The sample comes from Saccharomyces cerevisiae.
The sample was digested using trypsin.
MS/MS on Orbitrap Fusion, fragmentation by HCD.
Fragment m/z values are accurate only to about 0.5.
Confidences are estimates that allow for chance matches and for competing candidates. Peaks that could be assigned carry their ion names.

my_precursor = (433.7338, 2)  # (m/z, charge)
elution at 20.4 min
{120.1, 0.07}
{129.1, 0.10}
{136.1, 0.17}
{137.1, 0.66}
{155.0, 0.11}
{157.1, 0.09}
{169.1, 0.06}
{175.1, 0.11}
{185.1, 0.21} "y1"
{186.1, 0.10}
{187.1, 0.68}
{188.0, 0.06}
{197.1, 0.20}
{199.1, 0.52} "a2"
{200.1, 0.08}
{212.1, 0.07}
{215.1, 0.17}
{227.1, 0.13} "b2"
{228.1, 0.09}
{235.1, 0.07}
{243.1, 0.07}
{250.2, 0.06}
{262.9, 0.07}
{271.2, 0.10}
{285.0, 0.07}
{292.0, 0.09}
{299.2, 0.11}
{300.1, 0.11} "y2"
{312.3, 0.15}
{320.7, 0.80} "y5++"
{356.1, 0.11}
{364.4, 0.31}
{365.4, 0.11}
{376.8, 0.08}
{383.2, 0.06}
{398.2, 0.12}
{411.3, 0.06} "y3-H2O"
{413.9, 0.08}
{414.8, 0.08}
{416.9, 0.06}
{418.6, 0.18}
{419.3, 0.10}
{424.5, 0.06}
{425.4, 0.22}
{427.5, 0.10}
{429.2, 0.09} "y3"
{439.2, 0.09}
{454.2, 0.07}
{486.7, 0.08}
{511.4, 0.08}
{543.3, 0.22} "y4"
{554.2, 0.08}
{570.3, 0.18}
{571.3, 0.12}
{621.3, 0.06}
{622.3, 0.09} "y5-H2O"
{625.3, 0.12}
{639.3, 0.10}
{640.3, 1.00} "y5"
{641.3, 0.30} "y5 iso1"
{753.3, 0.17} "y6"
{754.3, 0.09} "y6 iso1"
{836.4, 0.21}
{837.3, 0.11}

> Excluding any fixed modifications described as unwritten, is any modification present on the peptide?
Yes, report a heavy SILAC label on R7.

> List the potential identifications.
- ILPNEDR[+10.0083]	very strong, 99%

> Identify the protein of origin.
ATP-dependent RNA helicase HAS1 (HAS1, Q03532), residues 216 to 222.

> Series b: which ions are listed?
b2.

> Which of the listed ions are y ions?
y1, y2, y3, y4, y5 and y6.